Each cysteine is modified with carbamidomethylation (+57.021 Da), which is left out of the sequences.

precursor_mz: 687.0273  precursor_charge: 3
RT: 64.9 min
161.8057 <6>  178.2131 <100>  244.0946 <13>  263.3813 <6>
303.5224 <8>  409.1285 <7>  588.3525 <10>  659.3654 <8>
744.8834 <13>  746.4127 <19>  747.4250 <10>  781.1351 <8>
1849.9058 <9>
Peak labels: y4 = 588.3525; y6 +SA = 746.4127; y13(2+) = 744.8834; b3 +GGE = 244.0946
Assignment: GGELTLLGTQDDISAAK[GG]QK
Reliability: about even, 55%
Could also be: GGELTLLGTQDDISAAKQK[GG] - less likely, 5%
Neutral mass: 2058.060 Da

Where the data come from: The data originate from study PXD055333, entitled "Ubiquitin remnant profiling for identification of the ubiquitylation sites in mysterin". Taxonomy: Homo sapiens. Recorded for this sample: strain: HEK293T; material: cells; genotype: mysterin RING finger and RZ finger mutant (H4014N/H4509A) overexpression; extract: K-ε-GG ubiquitin remnant peptide enrichment. Enzymatic digestion was performed using trypsin. Instrument and fragmentation method: Orbitrap Fusion Lumos, HCD.